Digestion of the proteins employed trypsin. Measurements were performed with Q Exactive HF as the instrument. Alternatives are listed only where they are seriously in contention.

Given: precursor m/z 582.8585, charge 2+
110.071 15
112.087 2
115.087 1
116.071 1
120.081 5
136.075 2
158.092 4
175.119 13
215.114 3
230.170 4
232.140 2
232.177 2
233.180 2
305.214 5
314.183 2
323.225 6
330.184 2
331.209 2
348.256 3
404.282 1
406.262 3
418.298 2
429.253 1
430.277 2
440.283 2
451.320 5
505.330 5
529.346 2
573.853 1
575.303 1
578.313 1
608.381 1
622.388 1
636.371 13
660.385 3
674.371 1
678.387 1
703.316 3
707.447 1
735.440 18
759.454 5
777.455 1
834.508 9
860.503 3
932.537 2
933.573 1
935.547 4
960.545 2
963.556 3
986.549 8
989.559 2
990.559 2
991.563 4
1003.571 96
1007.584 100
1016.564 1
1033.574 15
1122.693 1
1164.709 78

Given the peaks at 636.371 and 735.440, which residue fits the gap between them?
Gap of 99.069 observed, consistent with residue mass 99.068 for valine (V).

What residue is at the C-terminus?
That is arginine (R).

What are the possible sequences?
[TMTpro]-TVMVVVGR [firm, 99%]

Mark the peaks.
112.087 is immonium R-NH3, 158.092 is y(1)-NH3, 175.119 is y(1), 215.114 is y(2)-NH3, 232.140 is y(2), 305.214 is cleaved tag, 314.183 is y(3)-NH3, 331.209 is y(3), 406.262 is b(1), 430.277 is y(4), 505.330 is b(2), 529.346 is y(5), 573.853 is prec-H2O 2+, 608.381 is a(3), 636.371 is b(3), 660.385 is y(6), 707.447 is a(4), 735.440 is b(4), 759.454 is y(7), 834.508 is b(5), 933.573 is b(6), 1164.709 is prec

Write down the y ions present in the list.
y1, y2, y3, y4, y5, y6 and y7.

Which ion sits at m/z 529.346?
The m/z 529.346 peak is y(5), meaning the last 5 residues (VVVGR), charge 1+.

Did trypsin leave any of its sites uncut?
It has none.